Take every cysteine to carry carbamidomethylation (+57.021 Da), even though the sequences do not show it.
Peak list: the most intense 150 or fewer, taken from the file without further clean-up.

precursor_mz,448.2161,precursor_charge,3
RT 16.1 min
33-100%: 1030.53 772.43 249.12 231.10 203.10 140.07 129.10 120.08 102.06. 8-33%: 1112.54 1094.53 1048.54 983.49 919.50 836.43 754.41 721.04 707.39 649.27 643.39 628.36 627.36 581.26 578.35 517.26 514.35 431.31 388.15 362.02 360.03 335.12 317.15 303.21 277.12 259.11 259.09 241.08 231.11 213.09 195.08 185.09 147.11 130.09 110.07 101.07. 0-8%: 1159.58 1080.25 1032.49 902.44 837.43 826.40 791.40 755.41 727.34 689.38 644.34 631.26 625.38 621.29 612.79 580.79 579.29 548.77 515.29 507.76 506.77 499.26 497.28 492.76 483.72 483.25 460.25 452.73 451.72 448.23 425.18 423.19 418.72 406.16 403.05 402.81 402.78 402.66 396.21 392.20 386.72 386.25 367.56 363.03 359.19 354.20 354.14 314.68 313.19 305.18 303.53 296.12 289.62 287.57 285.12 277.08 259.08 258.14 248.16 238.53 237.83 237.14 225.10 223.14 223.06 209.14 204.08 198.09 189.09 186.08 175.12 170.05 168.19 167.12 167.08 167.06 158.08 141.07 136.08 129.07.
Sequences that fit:
#1 TEEFEEM[+15.9949]KRK - 99%
Modifications: oxidation on M7
Precursor mass error: +2.2 ppm
Matched intensity: 49%
Cleavages seen: 9 of 9
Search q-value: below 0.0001
Measured neutral mass: 1341.626 Da
Fragment annotation:
m/z 147.11: y1
m/z 303.21: y2
m/z 431.31: y3
m/z 578.35: y4
m/z 707.39: y5
m/z 354.20: y5++
m/z 836.43: y6
m/z 418.72: y6++
m/z 983.49: y7
m/z 1112.54: y8
m/z 621.29: y9++
m/z 231.10: b2
m/z 129.10: y1-H2O
m/z 130.09: y1-NH3
m/z 514.35: y4-CH4SO
m/z 643.39: y5-CH4SO
m/z 689.38: y5-H2O
m/z 772.43: y6-CH4SO
m/z 386.72: y6-CH4SO++
m/z 919.50: y7-CH4SO
m/z 483.25: y7-H2O++
m/z 1048.54: y8-CH4SO
m/z 1094.53: y8-H2O
m/z 213.09: b2-H2O
m/z 203.10: a2
m/z 388.15: int(EEF-H2O)
m/z 406.16: int(EEF)
m/z 102.06: Imm-E
m/z 120.08: Imm-F
m/z 837.43: y6 iso1

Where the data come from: The sample material stems from Schistosoma mansoni. Sample details: material: esophageal fragment; time: adult, 45 days after mouse infection. Peptides were generated by digestion with trypsin.